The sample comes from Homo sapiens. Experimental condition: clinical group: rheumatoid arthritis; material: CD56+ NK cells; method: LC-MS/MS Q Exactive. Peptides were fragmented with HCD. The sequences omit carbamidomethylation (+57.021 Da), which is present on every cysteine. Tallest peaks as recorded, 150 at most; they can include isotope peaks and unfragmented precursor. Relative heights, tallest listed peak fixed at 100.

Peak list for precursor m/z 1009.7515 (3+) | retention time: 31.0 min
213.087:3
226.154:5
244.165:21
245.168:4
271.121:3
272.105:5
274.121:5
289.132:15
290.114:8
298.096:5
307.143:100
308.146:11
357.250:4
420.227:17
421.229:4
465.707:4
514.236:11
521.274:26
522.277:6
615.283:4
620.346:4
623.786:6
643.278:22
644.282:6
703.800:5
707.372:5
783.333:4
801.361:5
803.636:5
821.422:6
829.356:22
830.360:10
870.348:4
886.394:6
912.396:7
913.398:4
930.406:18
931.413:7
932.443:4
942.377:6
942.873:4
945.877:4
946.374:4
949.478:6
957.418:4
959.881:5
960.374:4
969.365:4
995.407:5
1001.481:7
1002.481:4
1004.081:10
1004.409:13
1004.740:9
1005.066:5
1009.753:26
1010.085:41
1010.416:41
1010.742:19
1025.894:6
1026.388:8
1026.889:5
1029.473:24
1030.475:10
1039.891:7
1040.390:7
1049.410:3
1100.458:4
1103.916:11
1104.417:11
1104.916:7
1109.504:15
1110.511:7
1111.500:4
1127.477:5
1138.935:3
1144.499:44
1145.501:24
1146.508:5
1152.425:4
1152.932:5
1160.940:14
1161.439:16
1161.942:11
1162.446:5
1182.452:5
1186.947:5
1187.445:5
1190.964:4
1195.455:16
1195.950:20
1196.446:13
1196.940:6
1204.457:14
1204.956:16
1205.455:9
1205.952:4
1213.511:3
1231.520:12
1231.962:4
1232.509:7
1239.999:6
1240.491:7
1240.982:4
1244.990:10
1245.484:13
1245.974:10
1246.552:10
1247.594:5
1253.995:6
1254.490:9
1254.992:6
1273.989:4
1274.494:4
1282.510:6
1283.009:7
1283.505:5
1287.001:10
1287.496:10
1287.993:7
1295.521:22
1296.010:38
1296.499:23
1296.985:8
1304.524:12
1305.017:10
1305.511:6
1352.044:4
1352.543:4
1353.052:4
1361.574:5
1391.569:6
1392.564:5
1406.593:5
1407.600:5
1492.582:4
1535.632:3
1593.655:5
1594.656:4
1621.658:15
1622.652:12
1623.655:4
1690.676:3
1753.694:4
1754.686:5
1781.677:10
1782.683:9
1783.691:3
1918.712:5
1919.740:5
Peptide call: RNNEEWTVDSCTECHCQNSVTICK
ID confidence: firm
Molecular formula: C119H187N39O46S4; Source protein: Thrombospondin-1 (THBS1, P07996); Protein positions: 326-349; Measured neutral mass: 3026.233 Da; Order not fixed by the main ion series: R1-E4, C23-K24
Marked peaks: 307.14: y2 +CK, 420.23: y3 +I, 521.27: y4 +T, 620.35: y5 +V, 707.37: y6 +S, 821.42: y7 +N, 949.48: y8 +Q, 1109.50: y9 +C, 1246.55: y10 +H, 623.79: y10++, 1406.59: y11 +C, 703.80: y11++, 1535.63: y12 +E, 942.38: y15++ +SCT, 1049.41: y17++ +VD, 514.24: b4, 643.28: b5 +E, 829.36: b6 +W, 930.41: b7 +T, 465.71: b7++, 1029.47: b8 +V, 1144.50: b9 +D, 1231.52: b10 +S, 1391.57: b11 +C, 1621.66: b13 +TE, 1781.68: b14 +C, 959.88: b15++ +H, 1039.89: b16++ +C, 1103.92: b17++ +Q, 1160.94: b18++ +N, 1204.46: b19++ +S, 1254.00: b20++ +V, 1304.52: b21++ +T, 289.13: y2-H2O, 290.11: y2-NH3, 932.44: y8-NH3, 912.40: b7-H2O, 1127.48: b9-NH3, 1213.51: b10-H2O, 1152.43: b18-NH3++, 1195.46: b19-H2O++, 1244.99: b20-H2O++, 1295.52: b21-H2O++, 1352.04: b22-H2O++, 615.28: a5, 801.36: a6, 1001.48: a8, 1593.66: a13, 1753.69: a14, 1004.08: prec-NH3+++, 1009.75: prec+++, 274.12: internal IC, 298.10: internal CH, 308.15: y2 isotope, 421.23: y3 isotope, 522.28: y4 isotope, 644.28: b5 isotope, 830.36: b6 isotope, 913.40: b7-H2O isotope, 931.41: b7 isotope, 942.87: y15++ isotope, 960.37: b15++ isotope, 1002.48: a8 isotope, 1004.41: prec-NH3+++ isotope, 1004.74: prec-NH3+++ 2nd isotope, 1005.07: prec-NH3+++ 3rd isotope, 1010.09: prec+++ isotope, 1010.42: prec+++ 2nd isotope, 1010.74: prec+++ 3rd isotope, 1030.48: b8 isotope, 1040.39: b16++ isotope, 1104.42: b17++ isotope, 1104.92: b17++ 2nd isotope, 1110.51: y9 isotope, 1145.50: b9 isotope, 1146.51: b9 2nd isotope, 1152.93: b18-NH3++ isotope, 1161.44: b18++ isotope, 1161.94: b18++ 2nd isotope, 1162.45: b18++ 3rd isotope, 1195.95: b19-H2O++ isotope, 1196.45: b19-H2O++ 2nd isotope, 1196.94: b19-H2O++ 3rd isotope, 1204.96: b19++ isotope, 1205.46: b19++ 2nd isotope, 1205.95: b19++ 3rd isotope, 1245.48: b20-H2O++ isotope, 1254.49: b20++ isotope, 1254.99: b20++ 2nd isotope, 1305.02: b21++ isotope, 1305.51: b21++ 2nd isotope, 1352.54: b22-H2O++ isotope, 1353.05: b22-H2O++ 2nd isotope, 1392.56: b11 isotope, 1407.60: y11 isotope, 1594.66: a13 isotope, 1622.65: b13 isotope, 1623.66: b13 2nd isotope, 1754.69: a14 isotope, 1782.68: b14 isotope, 1783.69: b14 2nd isotope